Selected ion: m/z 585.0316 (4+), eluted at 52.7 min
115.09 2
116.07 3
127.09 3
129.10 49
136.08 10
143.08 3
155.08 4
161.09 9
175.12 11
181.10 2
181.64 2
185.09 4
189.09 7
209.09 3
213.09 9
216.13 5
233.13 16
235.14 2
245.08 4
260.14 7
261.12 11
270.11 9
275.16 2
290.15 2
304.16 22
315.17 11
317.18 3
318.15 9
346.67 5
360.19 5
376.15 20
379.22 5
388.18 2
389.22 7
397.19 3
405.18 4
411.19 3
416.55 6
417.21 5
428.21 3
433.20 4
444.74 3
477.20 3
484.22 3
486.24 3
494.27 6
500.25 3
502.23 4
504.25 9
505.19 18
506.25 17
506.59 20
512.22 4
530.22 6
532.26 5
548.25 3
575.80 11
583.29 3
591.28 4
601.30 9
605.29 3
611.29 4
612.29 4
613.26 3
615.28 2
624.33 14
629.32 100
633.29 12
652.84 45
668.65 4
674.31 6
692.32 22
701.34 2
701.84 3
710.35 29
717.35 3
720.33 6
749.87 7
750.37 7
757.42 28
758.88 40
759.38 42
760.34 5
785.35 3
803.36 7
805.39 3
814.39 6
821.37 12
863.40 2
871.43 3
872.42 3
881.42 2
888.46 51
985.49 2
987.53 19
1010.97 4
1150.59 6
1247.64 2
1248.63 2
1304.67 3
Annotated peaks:
127.09: internal GP-CO
136.08: imm(Y)
155.08: internal GP
161.09: a2
175.12: y1
185.09: internal PD-CO
189.09: b2
213.09: internal PD
216.13: internal SK
233.13: internal PY-CO
245.08: internal DE
260.14: internal MK
261.12: internal PY
270.11: internal PDG
304.16: y2
315.17: y5++
317.18: b3
318.15: internal GPY
346.67: b6++
360.19: internal PYV
376.15: internal PYD
379.22: y6++
389.22: internal KPY
411.19: b7++
416.55: y10+++
417.21: internal GPYV
433.20: y3
444.74: y7++
494.27: y8++
504.25: internal KPYD
505.19: internal PYDE
506.25: y13+++
506.59: y13+++ iso1
530.22: internal PDGPY
575.80: y9++
612.29: y5-NH3
624.33: y10++
629.32: y5
652.84: y11++
674.31: y17+++
692.32: b6
701.34: y12-H2O++
701.84: y12-H2O++ iso1
710.35: y12++
749.87: y13-H2O++
750.37: y13-NH3++
757.42: y6
758.88: y13++
759.38: y13++ iso1
803.36: b7-H2O
814.39: y14-H2O++
821.37: b7
871.43: y7-NH3
888.46: y7
987.53: y8
1010.97: y17++
1150.59: y9
1247.64: y10
1304.67: y11
Leading candidate: TSKPYDEPDGPYVMKPVEER (high)
Modified residues: none
Monoisotopic mass: 2336.0995 Da
Share of listed intensity explained: 81%
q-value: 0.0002
Order not fixed by the main ion series: T1-S2, P4-D6, P16-V17

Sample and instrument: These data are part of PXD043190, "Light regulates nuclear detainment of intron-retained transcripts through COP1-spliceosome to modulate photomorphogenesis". The sample material stems from Arabidopsis thaliana. The peptides come from proteins digested with trypsin. MS/MS on Orbitrap Fusion, fragmentation by HCD.